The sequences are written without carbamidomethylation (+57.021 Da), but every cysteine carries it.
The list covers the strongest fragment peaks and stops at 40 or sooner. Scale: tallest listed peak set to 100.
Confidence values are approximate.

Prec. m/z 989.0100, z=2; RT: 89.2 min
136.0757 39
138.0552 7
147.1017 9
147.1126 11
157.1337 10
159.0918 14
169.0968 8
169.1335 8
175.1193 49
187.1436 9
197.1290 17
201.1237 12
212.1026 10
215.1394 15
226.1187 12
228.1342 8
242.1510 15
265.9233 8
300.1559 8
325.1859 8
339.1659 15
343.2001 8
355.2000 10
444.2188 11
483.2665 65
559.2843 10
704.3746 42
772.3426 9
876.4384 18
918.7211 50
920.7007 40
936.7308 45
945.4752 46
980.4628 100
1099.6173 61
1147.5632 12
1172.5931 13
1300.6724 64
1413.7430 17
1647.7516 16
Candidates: {"AIDYTIQNIFESVPNPR": "90%"}
Mods: none
Calculated monoisotopic mass: 1976.0003 Da
Precursor mass error: +2.6 ppm
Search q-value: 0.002
What each peak is: 175.12 y(1); 483.27 y(4); 945.48 y(8); 1172.59 y(10); 1300.67 y(11); 1413.74 y(12); 300.16 b(3); 157.13 a(2); 136.08 Imm-Y

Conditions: The sample was prepared from Ovis aries. Sample details: material: primary lymphatic muscle cells (cultured); medium: DMEM high glucose with 10% fetal bovine serum; pooling: cells pooled from three sheep by leg of origin. Enzymatic digestion was performed using trypsin. The peptides were measured on Q Exactive.